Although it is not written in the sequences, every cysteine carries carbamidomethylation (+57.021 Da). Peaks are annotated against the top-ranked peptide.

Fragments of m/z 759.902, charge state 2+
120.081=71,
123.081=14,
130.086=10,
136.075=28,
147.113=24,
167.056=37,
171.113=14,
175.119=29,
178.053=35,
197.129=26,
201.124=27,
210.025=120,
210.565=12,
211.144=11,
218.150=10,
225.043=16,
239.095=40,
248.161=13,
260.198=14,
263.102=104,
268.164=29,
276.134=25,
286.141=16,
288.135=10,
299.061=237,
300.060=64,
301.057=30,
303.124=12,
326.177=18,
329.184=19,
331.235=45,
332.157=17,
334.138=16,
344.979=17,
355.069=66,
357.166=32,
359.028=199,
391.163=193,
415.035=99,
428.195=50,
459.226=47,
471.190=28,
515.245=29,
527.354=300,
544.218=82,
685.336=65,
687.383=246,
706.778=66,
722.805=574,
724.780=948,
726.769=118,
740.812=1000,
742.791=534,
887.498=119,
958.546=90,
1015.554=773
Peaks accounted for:
120.08 → imm(F)
130.09 → y1-NH3+
147.11 → y1+
260.20 → y2+
268.16 → PVA internal
276.13 → b3+
286.14 → DIG internal
329.18 → GATV internal
331.24 → y3+
334.14 → AFD internal
391.16 → b4+
428.20 → CPVA internal
527.35 → y5+
687.38 → y6+
887.50 → y8+
958.55 → y9+
1015.55 → y10+
Match: GAFDIGATVCPVAIK, probability 99%
Chemical formula: C68H111N17O20S
Calculated mass: 1517.7912 Da
Share of listed intensity explained: 30%
Bond coverage: 10 of 14
From protein: Glycerol-3-phosphate acyltransferase (CHLRE_06g273250v5, H9CTH0)
Protein positions: 293-307
Precursor neutral mass: 1517.789 Da

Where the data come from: In terms of species, the sample is from Chlamydomonas reinhardtii. Lipid droplets were isolated from nitrogen-starved Chlamydomonas reinhardtii wild type and two abhd1 insertional knockout mutants. Label-free proteomics compares the LD protein composition between the mutants and wild type, with three replicates each. Sample details: material: isolated lipid droplets; treatment: nitrogen starvation; genotype: wild type. The proteins underwent trypsin digestion. Tandem mass spectra were obtained on Q Exactive HF.